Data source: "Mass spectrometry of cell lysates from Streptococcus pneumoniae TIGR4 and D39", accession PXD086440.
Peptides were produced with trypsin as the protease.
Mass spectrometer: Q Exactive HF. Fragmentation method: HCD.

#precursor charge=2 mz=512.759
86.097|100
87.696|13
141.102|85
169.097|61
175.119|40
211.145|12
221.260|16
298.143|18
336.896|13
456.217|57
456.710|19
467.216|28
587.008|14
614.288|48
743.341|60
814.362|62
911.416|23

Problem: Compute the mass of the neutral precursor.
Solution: 1023.503 Da; that is (m/z − 1.00728) times 2.

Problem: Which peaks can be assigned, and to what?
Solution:
175.119 → y1 +R
467.216 → y3 +YE
614.288 → y4 +F
743.341 → y5 +E
814.362 → y6 +A
911.416 → y7 +P
456.217 → y7^2
211.145 → b2 +IP
141.102 → internal-PA-CO
169.097 → internal-PA
86.097 → immonium L/I

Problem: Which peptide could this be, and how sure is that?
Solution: IPAEFYER
Confidence: very strong, 99%
Other contenders: none close

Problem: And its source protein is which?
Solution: Cof family protein (SP_1291, A0A0H2UQI8, Streptococcus pneumoniae), residues 169 to 176.